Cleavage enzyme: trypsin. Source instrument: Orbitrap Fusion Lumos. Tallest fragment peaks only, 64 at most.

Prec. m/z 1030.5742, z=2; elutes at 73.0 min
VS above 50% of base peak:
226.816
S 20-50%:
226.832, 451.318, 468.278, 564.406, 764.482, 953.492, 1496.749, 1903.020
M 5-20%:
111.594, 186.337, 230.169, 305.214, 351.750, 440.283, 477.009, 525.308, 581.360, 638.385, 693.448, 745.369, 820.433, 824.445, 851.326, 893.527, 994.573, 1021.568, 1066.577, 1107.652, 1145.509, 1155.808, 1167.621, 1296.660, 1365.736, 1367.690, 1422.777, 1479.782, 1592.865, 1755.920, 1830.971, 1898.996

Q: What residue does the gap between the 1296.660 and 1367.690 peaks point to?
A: Difference 71.030, in line with alanine (A) (residue mass 71.037).

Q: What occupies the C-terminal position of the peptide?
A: Lysine (K).

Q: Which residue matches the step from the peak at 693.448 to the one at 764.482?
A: The observed gap, 71.034, agrees with the residue mass of alanine (A), 71.037.

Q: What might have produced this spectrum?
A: [+304.2071]-YLGGEELTEAEIK[+304.2071] (secure, 99%)

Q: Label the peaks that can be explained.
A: 305.214 cleaved tag | 440.283 a(1) | 451.318 y(1) | 468.278 b(1) | 564.406 y(2) | 581.360 b(2) | 638.385 b(3) | 693.448 y(3) | 764.482 y(4) | 824.445 b(5) | 893.527 y(5) | 953.492 b(6) | 994.573 y(6) | 1021.568 prec-H2O^2 | 1066.577 b(7) | 1107.652 y(7) | 1167.621 b(8) | 1296.660 b(9) | 1365.736 y(9) | 1367.690 b(10) | 1422.777 y(10) | 1479.782 y(11) | 1496.749 b(11) | 1592.865 y(12)

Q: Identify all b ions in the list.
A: b1, b2, b3, b5, b6, b7, b8, b9, b10 and b11.